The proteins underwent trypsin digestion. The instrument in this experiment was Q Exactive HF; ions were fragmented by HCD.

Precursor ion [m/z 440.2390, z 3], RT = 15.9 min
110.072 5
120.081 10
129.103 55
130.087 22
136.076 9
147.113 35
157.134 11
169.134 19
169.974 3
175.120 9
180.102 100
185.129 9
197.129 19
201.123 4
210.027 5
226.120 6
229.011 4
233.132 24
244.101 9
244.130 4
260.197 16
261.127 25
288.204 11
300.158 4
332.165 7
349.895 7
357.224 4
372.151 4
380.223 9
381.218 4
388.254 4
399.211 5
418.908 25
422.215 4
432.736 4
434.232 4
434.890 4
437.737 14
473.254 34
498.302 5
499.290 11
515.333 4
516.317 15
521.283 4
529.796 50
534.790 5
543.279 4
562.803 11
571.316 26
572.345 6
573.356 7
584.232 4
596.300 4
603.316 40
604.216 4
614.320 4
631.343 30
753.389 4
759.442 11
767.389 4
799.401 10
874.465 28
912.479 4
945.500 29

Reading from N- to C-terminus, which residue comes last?
K, lysine.

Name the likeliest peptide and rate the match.
IM[Oxidation]LADKDQQLK, 99%

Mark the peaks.
129.103 y1-H2O+
529.796 y9++
603.316 y10++
147.113 y1+
473.254 y8++
631.343 y5+
945.500 y8+
874.465 y7+
571.316 y10-CH4SO++
261.127 b2+
418.908 p-CH4SO+++
233.132 a2+
130.087 y1-NH3+
197.129 b2-CH4SO+
260.197 y2+
516.317 y4+
437.737 y7++
499.290 y4-NH3+
157.134 int. LA-CO
759.442 y6+
185.129 int. LA
380.223 y6++
332.165 int. M[Oxidation]LA
498.302 y4-H2O+
614.320 y5-NH3+
244.130 int. DK
521.283 y9-NH3++
300.158 int. LAD
372.151 int. DQQ
434.232 p-H2O+++
388.254 y3+

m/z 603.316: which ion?
The signal at m/z 603.316 corresponds to y10++, namely the last 10 residues (MLADKDQQLK), charge 2+.

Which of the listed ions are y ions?
y1, y2, y3, y4, y5, y6, y7, y8, y9 and y10.

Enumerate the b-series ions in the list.
b2.

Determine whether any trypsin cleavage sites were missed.
1 in total, after K6.